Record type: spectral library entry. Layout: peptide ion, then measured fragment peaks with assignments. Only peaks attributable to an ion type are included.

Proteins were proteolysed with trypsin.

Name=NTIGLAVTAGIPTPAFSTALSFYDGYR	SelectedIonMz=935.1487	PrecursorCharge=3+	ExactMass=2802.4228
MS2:
moz=120.0805; i=29; label=F immonium / moz=136.0751; i=10; label=Y immonium / moz=175.1190; i=12; label=y1 / moz=188.1014; i=5; label=a2 / moz=201.1236; i=8; label=internal-VT / moz=216.0975; i=13; label=b2
moz=230.1144; i=7; label=internal-TAG / moz=311.1718; i=9; label=b3-H2O / moz=316.1654; i=12; label=internal-PAF / moz=329.1831; i=7; label=b3 / moz=367.1950; i=11; label=internal-PTPA / moz=386.2024; i=14; label=b4
moz=395.2041; i=40; label=y3 / moz=481.2740; i=8; label=b5-H2O / moz=510.2293; i=9; label=y4 / moz=553.2999; i=14; label=b6-NH3 / moz=570.3268; i=13; label=b6 / moz=575.2809; i=4; label=internal-PAFSTA
moz=652.3682; i=12; label=b7-NH3 / moz=669.3911; i=10; label=b7 / moz=673.2938; i=29; label=y5 / moz=820.3620; i=38; label=y6 / moz=823.4654; i=12; label=b9-H2O / moz=880.4858; i=16; label=b10-H2O
moz=898.5004; i=20; label=b10 / moz=907.3918; i=100; label=y7 / moz=993.5607; i=12; label=b11-H2O / moz=1020.4781; i=72; label=y8 / moz=1091.5133; i=38; label=y9 / moz=1192.5635; i=28; label=y10
moz=1279.5962; i=48; label=y11 / moz=1426.6676; i=26; label=y12 / moz=1497.7134; i=9; label=y13 / moz=1594.7607; i=48; label=y14 / moz=1792.8600; i=14; label=y16
Reliability: 0.99

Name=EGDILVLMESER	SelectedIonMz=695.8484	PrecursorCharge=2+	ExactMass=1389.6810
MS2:
moz=102.0547; i=8; label=a1 / moz=175.1189; i=23; label=y1 / moz=284.0892; i=22; label=b3-H2O / moz=302.0983; i=30; label=b3 / moz=387.1877; i=13; label=a4 / moz=391.1953; i=10; label=y3
moz=397.1732; i=16; label=b4-H2O / moz=415.1860; i=17; label=b4 / moz=510.2579; i=11; label=b5-H2O / moz=520.2396; i=13; label=y4 / moz=651.2759; i=38; label=y5 / moz=764.3606; i=96; label=y6
moz=863.4291; i=100; label=y7 / moz=976.5128; i=81; label=y8 / moz=1089.5967; i=9; label=y9
Reliability: 0.99

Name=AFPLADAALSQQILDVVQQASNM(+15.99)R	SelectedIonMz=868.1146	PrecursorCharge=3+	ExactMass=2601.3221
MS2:
moz=101.0711; i=20; label=Q immonium / moz=120.0807; i=31; label=F immonium / moz=191.1180; i=28; label=a2 / moz=219.1132; i=16; label=b2 / moz=282.1808; i=15; label=internal-PLA / moz=316.1656; i=15; label=b3
moz=344.1563; i=16; label=internal-SQQ / moz=397.2091; i=37; label=internal-PLAD / moz=427.2523; i=22; label=internal-LDVV / moz=436.1940; i=18; label=y3 / moz=457.2392; i=17; label=internal-LSQQ / moz=459.2316; i=23; label=y4-CH4SO
moz=523.2290; i=50; label=y4 / moz=530.2686; i=24; label=y5-CH4SO / moz=539.2856; i=37; label=internal-PLADAA / moz=594.2665; i=53; label=y5 / moz=658.3271; i=31; label=y6-CH4SO / moz=722.3229; i=61; label=y6
moz=757.3863; i=27; label=b8 / moz=786.3820; i=57; label=y7-CH4SO / moz=833.3568; i=22; label=y7-NH3 / moz=850.3828; i=100; label=y7 / moz=870.4701; i=26; label=b9 / moz=885.4560; i=45; label=y8-CH4SO
moz=949.4523; i=74; label=y8 / moz=984.5226; i=16; label=y9-CH4SO / moz=1099.5509; i=39; label=y10-CH4SO / moz=1163.5490; i=60; label=y10 / moz=1212.6307; i=45; label=y11-CH4SO / moz=1276.6332; i=49; label=y11
moz=1325.7106; i=18; label=y12-CH4SO
Reliability: 0.99

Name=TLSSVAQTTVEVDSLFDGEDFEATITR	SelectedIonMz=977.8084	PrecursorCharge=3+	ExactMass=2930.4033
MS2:
moz=120.0807; i=36; label=F immonium / moz=215.1356; i=23; label=b2 / moz=229.1185; i=7; label=internal-VE / moz=263.1030; i=7; label=internal-FD / moz=276.1660; i=19; label=y2 / moz=371.1931; i=8; label=b4-H2O
moz=389.2467; i=16; label=y3 / moz=470.2621; i=13; label=b5-H2O / moz=488.2746; i=8; label=b5 / moz=490.3000; i=23; label=y4 / moz=541.2980; i=8; label=b6-H2O / moz=559.2999; i=10; label=b6
moz=561.3330; i=40; label=y5 / moz=669.3560; i=10; label=b7-H2O / moz=687.3698; i=8; label=b7 / moz=690.3766; i=32; label=y6 / moz=770.4016; i=7; label=b8-H2O / moz=837.4452; i=57; label=y7
moz=849.3706; i=12; label=y15-H2O++ / moz=871.4637; i=13; label=b9-H2O / moz=952.4773; i=68; label=y8 / moz=970.5234; i=7; label=b10-H2O / moz=988.5272; i=7; label=b10 / moz=1081.5265; i=23; label=y9
moz=1099.5582; i=12; label=b11-H2O / moz=1117.5687; i=17; label=b11 / moz=1120.5247; i=7; label=y10-H2O / moz=1138.5374; i=100; label=y10 / moz=1235.5616; i=11; label=y11-H2O / moz=1253.5656; i=98; label=y11
moz=1382.6301; i=15; label=y12-H2O / moz=1400.6338; i=88; label=y12 / moz=1513.7278; i=8; label=y13 / moz=1600.7771; i=9; label=y14
Reliability: 0.99